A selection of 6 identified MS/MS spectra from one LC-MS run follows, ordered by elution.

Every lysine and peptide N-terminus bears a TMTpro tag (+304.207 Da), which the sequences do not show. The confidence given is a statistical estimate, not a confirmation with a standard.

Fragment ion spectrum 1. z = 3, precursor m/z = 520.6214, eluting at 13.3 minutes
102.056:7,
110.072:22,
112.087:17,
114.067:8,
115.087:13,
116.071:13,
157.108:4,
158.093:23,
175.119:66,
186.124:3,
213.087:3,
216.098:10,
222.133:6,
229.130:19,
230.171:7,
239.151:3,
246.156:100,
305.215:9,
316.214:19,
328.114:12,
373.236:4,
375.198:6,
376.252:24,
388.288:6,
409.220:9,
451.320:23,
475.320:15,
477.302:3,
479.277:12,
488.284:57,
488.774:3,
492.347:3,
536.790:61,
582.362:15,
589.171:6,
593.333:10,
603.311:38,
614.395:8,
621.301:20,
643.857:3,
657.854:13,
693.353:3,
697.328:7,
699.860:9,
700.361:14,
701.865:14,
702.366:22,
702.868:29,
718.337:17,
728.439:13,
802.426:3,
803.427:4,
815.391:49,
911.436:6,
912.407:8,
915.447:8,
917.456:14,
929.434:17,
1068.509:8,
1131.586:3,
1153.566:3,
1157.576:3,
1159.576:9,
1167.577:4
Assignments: {"y1 +R": 175.119, "y2 +A": 246.156, "y3 +E": 375.198, "y4 +L": 488.284, "y5 +D": 603.311, "y6 +D": 718.337, "y7 +P": 815.391, "y8 +N": 929.434, "b1 +A": 376.252, "b2 +V": 475.320, "b3++ +R": 316.214, "b4++ +N": 373.236, "b6++ +PD": 479.277, "b7++ +D": 536.790, "b8++ +L": 593.333, "b9++ +E": 657.854, "y1-H2O": 157.108, "y1-NH3": 158.093, "y2-NH3": 229.130, "y8-NH3": 912.407, "y9-NH3": 1068.509, "y10-NH3": 1167.577, "b3-NH3": 614.395, "b4-NH3": 728.439, "internal PD": 213.087, "internal PDD": 328.114, "immonium E": 102.056, "immonium R-NH3": 112.087, "whole tag": 305.215}
Proposed peptides:
- AVRNPDDLEAR - very strong, 99%
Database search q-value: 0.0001 | Protein's organism: Mus musculus

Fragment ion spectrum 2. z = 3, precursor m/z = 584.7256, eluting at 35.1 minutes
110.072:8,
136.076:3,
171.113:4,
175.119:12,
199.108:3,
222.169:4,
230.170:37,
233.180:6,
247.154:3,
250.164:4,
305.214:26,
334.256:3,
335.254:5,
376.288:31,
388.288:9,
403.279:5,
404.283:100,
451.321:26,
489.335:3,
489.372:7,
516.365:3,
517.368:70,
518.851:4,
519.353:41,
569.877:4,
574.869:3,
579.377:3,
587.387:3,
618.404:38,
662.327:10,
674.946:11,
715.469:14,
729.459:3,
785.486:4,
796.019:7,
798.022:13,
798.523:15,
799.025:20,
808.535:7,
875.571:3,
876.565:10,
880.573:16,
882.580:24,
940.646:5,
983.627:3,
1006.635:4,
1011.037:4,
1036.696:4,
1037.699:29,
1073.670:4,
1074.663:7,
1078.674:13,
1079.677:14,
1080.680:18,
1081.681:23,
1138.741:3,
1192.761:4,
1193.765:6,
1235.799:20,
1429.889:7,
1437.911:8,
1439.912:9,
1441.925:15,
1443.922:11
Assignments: {"y1 +K": 451.321, "y3 +GK": 940.646, "y4 +P": 1037.699, "y4++": 519.353, "y5 +T": 1138.741, "y5++": 569.877, "y6 +P": 1235.799, "y6++": 618.404, "y7++ +I": 674.946, "b1 +V": 404.283, "b2 +I": 517.368, "b4 +PT": 715.469, "a1": 376.288, "a2": 489.372, "internal PT-CO": 171.113, "internal PT": 199.108, "internal PGK": 587.387, "internal PTPGK": 785.486, "whole tag": 305.214}
Proposed peptides:
- VIPTPGKK - strong, 90%

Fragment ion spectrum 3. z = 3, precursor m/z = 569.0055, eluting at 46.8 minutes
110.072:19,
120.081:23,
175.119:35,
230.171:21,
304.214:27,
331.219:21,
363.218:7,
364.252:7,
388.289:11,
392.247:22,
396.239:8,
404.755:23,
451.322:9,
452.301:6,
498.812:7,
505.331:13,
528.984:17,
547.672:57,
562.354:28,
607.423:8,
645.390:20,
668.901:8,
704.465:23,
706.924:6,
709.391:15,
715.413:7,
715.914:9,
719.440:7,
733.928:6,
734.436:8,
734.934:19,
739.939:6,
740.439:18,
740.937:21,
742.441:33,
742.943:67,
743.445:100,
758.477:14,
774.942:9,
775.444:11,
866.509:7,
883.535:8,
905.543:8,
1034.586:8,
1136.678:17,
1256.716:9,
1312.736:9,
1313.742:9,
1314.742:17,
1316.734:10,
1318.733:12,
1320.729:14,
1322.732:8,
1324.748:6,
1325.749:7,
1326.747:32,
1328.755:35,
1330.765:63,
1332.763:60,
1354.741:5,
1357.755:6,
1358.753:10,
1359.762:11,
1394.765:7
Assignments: {"y1 +R": 175.119, "y2 +K": 607.423, "y2++": 304.214, "y4 +FE": 883.535, "y5++ +I": 498.812, "b1 +S": 392.247, "b2 +L": 505.331, "b3 +G": 562.354, "b4 +M[+15.9949]": 709.391, "y3-NH3": 719.440, "y4-NH3": 866.509, "y7-CH4SO": 1136.678, "b4-CH4SO": 645.390, "b5-CH4SO": 758.477, "b6-CH4SO": 905.543, "b7-CH4SO": 1034.586, "a1": 364.252, "p-CH4SO+++": 547.672, "immonium F": 120.081}
Proposed peptides:
- SLGM[+15.9949]IFEKR - very strong, 99%
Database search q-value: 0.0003 | Protein's organism: Mus musculus

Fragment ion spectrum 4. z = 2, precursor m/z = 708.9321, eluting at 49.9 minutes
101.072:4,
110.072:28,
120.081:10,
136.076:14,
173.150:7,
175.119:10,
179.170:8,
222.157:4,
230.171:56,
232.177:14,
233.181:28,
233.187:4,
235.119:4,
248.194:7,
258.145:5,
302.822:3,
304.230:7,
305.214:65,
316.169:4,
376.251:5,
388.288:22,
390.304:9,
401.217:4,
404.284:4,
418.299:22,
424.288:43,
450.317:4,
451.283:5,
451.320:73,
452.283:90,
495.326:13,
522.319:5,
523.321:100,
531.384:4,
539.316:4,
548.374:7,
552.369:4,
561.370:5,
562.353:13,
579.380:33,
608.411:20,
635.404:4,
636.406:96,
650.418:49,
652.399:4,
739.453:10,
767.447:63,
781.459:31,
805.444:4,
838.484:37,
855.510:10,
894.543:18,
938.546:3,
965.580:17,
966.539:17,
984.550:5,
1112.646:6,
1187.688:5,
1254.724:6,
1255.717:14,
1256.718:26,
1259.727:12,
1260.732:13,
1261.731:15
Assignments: {"y1 +K": 451.320, "y2 +Q": 579.380, "y3 +A": 650.418, "y4 +M": 781.459, "y5 +L": 894.543, "y6 +A": 965.580, "b1 +F": 452.283, "b2 +A": 523.321, "b3 +L": 636.406, "b4 +M": 767.447, "b5 +A": 838.484, "b6 +Q": 966.539, "y2-H2O": 561.370, "y2-NH3": 562.353, "a1": 424.288, "a2": 495.326, "a3": 608.411, "a4": 739.453, "a6": 938.546, "internal ALM": 316.169, "immonium Q": 101.072, "immonium F": 120.081, "whole tag": 305.214}
Proposed peptides:
- FALMAQK - very strong, 99%
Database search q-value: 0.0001 | Protein's organism: Mus musculus

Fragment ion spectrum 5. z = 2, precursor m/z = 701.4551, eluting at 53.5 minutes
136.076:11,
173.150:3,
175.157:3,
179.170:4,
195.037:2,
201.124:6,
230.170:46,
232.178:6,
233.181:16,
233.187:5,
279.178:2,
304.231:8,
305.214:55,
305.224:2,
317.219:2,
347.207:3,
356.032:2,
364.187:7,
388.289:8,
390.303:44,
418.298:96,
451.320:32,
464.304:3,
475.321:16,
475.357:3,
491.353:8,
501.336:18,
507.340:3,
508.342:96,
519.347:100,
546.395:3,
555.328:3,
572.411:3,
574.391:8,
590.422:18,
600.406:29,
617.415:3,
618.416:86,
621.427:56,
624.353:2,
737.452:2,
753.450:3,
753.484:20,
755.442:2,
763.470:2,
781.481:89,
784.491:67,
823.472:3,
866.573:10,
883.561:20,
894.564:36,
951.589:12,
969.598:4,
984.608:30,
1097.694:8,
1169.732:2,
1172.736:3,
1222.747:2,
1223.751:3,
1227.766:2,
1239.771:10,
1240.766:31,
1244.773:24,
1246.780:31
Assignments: {"y1 +K": 451.320, "y2 +G": 508.342, "y3 +L": 621.427, "y4 +Y": 784.491, "y5 +V": 883.561, "y6 +T": 984.608, "b1 +L": 418.298, "b2 +T": 519.347, "b3 +V": 618.416, "b4 +Y": 781.481, "b5 +L": 894.564, "b6 +G": 951.589, "b2-H2O": 501.336, "b3-H2O": 600.406, "b4-H2O": 763.470, "a1": 390.303, "a2": 491.353, "a3": 590.422, "a4": 753.484, "a5": 866.573, "internal TV": 201.124, "internal TVY": 364.187, "immonium Y": 136.076, "whole tag": 305.214}
Proposed peptides:
- LTVYLGK - very strong, 99%
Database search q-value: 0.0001

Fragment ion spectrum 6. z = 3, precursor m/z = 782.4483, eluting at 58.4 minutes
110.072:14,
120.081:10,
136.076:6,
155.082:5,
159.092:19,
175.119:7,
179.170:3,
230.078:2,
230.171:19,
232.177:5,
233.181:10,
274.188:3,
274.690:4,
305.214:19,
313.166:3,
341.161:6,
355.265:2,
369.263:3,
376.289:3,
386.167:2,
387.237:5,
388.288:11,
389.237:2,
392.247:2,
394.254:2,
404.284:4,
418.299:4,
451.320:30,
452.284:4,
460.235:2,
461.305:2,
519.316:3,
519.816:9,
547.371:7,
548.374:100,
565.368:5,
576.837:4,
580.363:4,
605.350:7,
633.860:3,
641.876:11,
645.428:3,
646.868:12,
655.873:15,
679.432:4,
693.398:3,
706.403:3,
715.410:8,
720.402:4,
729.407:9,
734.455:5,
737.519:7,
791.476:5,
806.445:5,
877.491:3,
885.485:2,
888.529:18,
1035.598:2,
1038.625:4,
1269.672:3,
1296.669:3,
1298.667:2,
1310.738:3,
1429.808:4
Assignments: {"y1 +K": 451.320, "y2 +P": 548.374, "y2++": 274.690, "y3 +W": 734.455, "y4 +G": 791.476, "y5 +P": 888.529, "y6 +F": 1035.598, "b1 +K": 737.519, "b1++": 369.263, "b3 +WD": 1038.625, "b3++": 519.816, "b4++ +N": 576.837, "b5++ +G": 605.350, "b6 +T": 1310.738, "b6++": 655.873, "b7++ +F": 729.407, "b9++ +PG": 806.445, "b6-H2O++": 646.868, "b7-H2O++": 720.402, "internal PG": 155.082, "internal DN": 230.078, "internal PGW": 341.161, "immonium F": 120.081, "immonium W": 159.092, "whole tag": 305.214}
Proposed peptides:
- KWDNGTFPGWPK - very strong, 99%
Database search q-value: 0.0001 | Protein's organism: Mus musculus

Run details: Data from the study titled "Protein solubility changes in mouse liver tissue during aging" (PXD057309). Species of origin: Mus musculus. The sample: run type: fraction series; material: liver; fraction: 15. Digested with trypsin. Instrument: Orbitrap Exploris 480; fragmentation: HCD.